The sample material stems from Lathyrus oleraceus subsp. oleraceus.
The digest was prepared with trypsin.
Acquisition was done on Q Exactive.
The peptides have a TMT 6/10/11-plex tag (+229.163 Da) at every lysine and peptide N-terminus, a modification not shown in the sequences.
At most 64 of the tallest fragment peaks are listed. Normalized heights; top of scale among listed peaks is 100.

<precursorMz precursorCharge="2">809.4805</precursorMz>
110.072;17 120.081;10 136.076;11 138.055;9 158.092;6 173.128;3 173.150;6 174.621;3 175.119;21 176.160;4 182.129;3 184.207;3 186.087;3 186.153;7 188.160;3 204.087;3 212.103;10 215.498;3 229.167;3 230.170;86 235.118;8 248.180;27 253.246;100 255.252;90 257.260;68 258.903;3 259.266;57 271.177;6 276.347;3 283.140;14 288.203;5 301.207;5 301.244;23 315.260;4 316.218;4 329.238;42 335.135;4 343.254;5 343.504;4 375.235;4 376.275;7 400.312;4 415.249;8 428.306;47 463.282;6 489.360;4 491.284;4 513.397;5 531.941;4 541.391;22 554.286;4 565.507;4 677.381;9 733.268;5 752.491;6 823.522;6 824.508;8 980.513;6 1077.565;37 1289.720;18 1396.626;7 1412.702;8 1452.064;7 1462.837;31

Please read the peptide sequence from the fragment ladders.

Precursor m/z = 809.4805, charge = 2+, neutral mass = 1616.946 Da.

y series, read from the C-terminus, beginning at water plus a proton (19.018):
y1 175.119: +156.101 = R
y2 288.203: +113.084 = L/I
y3 375.235: +87.032 = S
y ion 980.513: +605.278 = a gap (residues unknown)
y ion 1077.565: +97.052 = P
y ion 1289.720: +212.155 = a mass that would fit L/I + V
Spacing between the final y ion and MH+: 328.23 = V with the terminal +229.16

The b series is read from the N-terminus and starts from a proton (1.007):
b1 329.238: +328.231 = V with the terminal +229.16
b2 428.306: +99.068 = V
b3 541.391: +113.085 = L/I
b5 752.491: +211.100 = a mass that would fit N + P
b6 823.522: +71.031 = A

Joining the ladders at b 752.491 and y 980.513: 114.04 = N
Joining the ladders at b 823.522 and y 375.235: 420.20 = a gap (residues unknown)

The steps fix VVLPNA<420.20>SLR, where a mass stands for residues that they leave open. Each L may be isoleucine.

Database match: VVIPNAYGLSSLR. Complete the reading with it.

YGLS accounts for the 420.20 gap (calc. 420.201).
Peptide mass: 1616.945 Da (calculated).

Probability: 0.99
What each peak is: 136.076 imm(Y), 158.092 y1-NH3, 175.119 y1, 230.170 whole tag, 271.177 y2-NH3, 283.140 int PNA, 288.203 y2, 301.244 a1, 329.238 b1, 375.235 y3, 400.312 a2, 428.306 b2, 513.397 a3, 541.391 b3, 752.491 b5, 823.522 b6, 980.513 y9, 1077.565 y10, 1289.720 y12